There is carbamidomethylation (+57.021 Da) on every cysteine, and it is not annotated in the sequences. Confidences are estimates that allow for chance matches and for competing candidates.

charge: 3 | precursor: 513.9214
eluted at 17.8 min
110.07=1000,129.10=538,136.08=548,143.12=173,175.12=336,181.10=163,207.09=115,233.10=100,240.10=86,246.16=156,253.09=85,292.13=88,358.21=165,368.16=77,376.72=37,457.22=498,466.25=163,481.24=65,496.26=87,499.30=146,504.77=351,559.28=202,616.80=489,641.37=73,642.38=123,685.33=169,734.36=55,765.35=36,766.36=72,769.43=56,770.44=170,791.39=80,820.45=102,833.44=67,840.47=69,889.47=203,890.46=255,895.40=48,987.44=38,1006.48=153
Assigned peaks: 175.12: y1 | 246.16: y2 | 358.21: y6(2+) | 466.25: y8(2+) | 559.28: y10(2+) | 616.80: y11(2+) | 685.33: y12(2+) | 457.22: y12(3+) | 143.12: a2 | 110.07: imm H
Peptide call: GIHDADSEARIEAR [almost certain]
Mods: none; Molecular formula: C62H102N22O24; Calculated mass: 1538.7437 Da; Precursor mass error: -0.9 ppm; Bond coverage: 7 of 13; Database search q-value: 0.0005

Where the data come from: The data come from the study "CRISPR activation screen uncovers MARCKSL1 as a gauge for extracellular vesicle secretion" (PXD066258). The sample originates from Homo sapiens. The peptides come from proteins digested with trypsin. Fragmented using HCD.